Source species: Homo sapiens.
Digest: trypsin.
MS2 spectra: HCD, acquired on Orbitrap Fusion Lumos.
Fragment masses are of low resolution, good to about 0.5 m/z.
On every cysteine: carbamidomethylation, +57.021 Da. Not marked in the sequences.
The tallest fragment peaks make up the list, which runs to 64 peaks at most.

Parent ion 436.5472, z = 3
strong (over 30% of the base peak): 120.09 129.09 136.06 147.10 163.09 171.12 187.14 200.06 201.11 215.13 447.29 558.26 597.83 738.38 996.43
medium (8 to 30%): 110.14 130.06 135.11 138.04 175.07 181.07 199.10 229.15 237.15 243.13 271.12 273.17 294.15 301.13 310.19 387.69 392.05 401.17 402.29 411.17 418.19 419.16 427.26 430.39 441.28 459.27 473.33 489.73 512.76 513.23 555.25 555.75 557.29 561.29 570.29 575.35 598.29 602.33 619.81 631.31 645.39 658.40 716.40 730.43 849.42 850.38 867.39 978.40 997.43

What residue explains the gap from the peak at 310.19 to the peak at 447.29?
The residue mass of histidine (H) is 137.06, which matches the gap of 137.10.

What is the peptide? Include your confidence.
PTLEEYQHYK [confident, 99%]

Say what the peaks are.
- 136.06: Y immonium
- 996.43: y7+
- 447.29: y3+
- 171.12: a2+
- 129.09: y1-H2O+
- 558.26: y4-NH3+
- 738.38: y5+
- 147.10: y1+
- 867.39: y6+
- 570.29: b5+
- 310.19: y2+
- 199.10: b2+
- 997.43: y7+ iso1
- 294.15: b3-H2O+
- 555.25: y8++
- 441.28: b4+
- 575.35: y4+
- 850.38: y6-NH3+
- 110.14: H immonium
- 557.29: y4-H2O+
- 181.07: b2-H2O+
- 849.42: y6-H2O+

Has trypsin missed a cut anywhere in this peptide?
No site was missed.

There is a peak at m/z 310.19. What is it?
m/z 310.19 is labelled y2+, which refers to the last 2 residues (YK), charge 1+.

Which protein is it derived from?
Isoform 3 of Heterogeneous nuclear ribonucleoprotein K (HNRNPK, P61978-3), residues 106 to 115.